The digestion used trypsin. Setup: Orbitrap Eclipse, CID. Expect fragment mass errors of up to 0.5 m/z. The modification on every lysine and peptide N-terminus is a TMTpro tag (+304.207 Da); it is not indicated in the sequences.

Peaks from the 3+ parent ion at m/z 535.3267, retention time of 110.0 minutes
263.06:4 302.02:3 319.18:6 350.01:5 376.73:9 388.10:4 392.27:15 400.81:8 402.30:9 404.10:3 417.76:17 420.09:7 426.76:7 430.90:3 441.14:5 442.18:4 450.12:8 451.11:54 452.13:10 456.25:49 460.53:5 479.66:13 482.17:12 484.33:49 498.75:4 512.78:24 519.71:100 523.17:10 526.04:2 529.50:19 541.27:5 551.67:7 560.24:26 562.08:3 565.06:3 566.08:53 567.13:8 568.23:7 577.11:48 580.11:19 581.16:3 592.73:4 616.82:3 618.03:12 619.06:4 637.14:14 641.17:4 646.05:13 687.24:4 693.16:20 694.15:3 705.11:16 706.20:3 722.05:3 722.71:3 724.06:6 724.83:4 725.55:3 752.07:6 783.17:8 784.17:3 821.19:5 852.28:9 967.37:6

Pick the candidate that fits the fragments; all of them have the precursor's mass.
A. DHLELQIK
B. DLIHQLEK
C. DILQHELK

Option B: DLIHQLEK. Tally of matched b and y ions: 4 for A, 13 for B and 8 for C.

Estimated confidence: 0.98
Peak identities: y1 +K at 451.11, y2 +E at 580.11, y3 +L at 693.16, y4 +Q at 821.19, y5++ +H at 479.66, y7++ +LI at 592.73, b1 +D at 420.09, b3 +LI at 646.05, b4 +H at 783.17, b4++ at 392.27, b5++ +Q at 456.25, b6++ +L at 512.78, b7++ +E at 577.11, prec-H2O+++ at 529.50, y1 isotope at 452.13, y2 isotope at 581.16, y3 isotope at 694.15, b4 isotope at 784.17